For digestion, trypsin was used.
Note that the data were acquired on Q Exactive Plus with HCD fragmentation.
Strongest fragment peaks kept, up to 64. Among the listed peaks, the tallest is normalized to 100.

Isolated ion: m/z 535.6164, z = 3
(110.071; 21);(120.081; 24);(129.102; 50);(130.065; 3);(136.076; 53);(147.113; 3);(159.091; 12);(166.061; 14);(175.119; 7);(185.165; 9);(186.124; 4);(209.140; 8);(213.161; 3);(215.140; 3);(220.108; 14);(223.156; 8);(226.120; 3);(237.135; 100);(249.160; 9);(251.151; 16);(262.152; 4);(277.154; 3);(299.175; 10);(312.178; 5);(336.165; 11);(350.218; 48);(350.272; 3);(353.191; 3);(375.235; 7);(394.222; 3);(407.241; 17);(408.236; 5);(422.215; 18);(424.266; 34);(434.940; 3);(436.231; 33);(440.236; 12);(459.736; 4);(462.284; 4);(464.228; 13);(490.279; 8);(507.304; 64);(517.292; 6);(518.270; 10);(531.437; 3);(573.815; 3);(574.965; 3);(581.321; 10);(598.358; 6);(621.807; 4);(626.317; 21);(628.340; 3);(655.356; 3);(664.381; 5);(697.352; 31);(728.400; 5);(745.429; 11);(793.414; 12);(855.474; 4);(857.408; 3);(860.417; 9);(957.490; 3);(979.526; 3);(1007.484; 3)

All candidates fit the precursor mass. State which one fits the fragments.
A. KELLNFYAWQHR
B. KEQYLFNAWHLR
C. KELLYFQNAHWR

Answer: A
Totals of matched b and y ions: 10 for A, 1 for B and 1 for C.

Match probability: 99%
Ion assignments: 136.076 -> immonium Y; 697.352 -> y5; 120.081 -> immonium F; 626.317 -> y4; 110.071 -> immonium H; 159.091 -> immonium W; 440.236 -> y3; 745.429 -> b6; 860.417 -> y6; 175.119 -> y1; 598.358 -> b5; 728.400 -> b6-NH3; 312.178 -> y2; 1007.484 -> y7; 979.526 -> b8